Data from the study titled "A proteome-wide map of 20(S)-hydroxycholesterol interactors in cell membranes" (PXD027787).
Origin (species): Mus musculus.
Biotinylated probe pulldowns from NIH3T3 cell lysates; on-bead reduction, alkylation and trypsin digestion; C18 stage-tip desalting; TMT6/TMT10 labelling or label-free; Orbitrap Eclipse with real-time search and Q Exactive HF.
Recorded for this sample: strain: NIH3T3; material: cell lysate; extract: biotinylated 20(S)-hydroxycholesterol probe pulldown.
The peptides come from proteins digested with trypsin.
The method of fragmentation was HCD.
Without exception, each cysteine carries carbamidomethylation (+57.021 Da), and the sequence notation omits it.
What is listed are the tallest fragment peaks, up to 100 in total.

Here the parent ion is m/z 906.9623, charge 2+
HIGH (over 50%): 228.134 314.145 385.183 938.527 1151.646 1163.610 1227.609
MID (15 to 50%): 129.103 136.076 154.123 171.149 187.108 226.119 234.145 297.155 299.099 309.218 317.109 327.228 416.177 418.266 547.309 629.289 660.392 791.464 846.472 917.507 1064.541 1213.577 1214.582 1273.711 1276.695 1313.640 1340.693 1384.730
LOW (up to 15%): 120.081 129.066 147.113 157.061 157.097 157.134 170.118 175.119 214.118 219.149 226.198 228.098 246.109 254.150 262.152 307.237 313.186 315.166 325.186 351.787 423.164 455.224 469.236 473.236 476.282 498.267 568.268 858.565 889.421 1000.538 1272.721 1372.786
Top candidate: GAVSSALYM[+15.9949]AWLEALSK
Confidence: 99%
PTMs: oxidation on M9; Bond coverage: 13 of 16; Species: Mus musculus; Residues the ladder does not order: G1-A2, S5-A6, A14-L15
Assigned peaks: 228.134 (b3), 1227.609 (y10), 1163.610 (y10-CH4SO), 297.155 (b4-H2O), 846.472 (y7), 917.507 (y8), 660.392 (y6), 418.266 (y4), 234.145 (y2), 1064.541 (y9), 547.309 (y5), 136.076 (imm(Y)), 1340.693 (y11), 1276.695 (y11-CH4SO), 129.103 (y1-H2O), 228.098 (SSA-H2O internal), 315.166 (b4), 455.224 (b6-H2O), 473.236 (b6), 147.113 (y1), 129.066 (b2), 246.109 (SSA internal)